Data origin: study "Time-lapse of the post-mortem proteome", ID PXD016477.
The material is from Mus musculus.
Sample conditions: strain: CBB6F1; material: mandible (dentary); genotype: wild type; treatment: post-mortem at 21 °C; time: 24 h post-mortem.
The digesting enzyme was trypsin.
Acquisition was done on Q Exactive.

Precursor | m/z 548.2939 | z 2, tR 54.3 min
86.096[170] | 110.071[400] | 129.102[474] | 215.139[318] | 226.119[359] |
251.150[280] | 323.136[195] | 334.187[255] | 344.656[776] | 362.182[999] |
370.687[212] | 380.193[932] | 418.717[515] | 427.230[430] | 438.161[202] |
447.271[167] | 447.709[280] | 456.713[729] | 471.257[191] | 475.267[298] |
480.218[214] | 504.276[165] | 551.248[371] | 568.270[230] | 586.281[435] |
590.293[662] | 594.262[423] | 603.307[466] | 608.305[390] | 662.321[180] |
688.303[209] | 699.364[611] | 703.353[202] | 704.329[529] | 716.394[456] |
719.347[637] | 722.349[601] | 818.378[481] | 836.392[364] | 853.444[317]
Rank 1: ELHLDNNKL
Estimated confidence: confident
Next best: none found
Mods: none; Chemical formula: C47H78N14O16; Error: +1.1 ppm; Share of listed intensity explained: 60%; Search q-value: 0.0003; Neutral mass: 1094.573 Da; Cleavage: one end was not made by the enzyme; Order not fixed by the main ion series: E1-L2, K8-L9
Interpreted peaks: {"y5+": 603.31, "y6+": 716.39, "y7++": 427.23, "b3+": 380.19, "b5+": 608.31, "b6+": 722.35, "b7+": 836.39, "y4-NH3+": 471.26, "y5-NH3+": 586.28, "y6-NH3+": 699.36, "y7-NH3++": 418.72, "b3-H2O+": 362.18, "b4-H2O+": 475.27, "b5-H2O+": 590.29, "b6-H2O+": 704.33, "b7-H2O+": 818.38, "a2+": 215.14, "int(LH)": 251.15, "int(HLDN)": 480.22, "immonium L/I": 86.10, "immonium H": 110.07}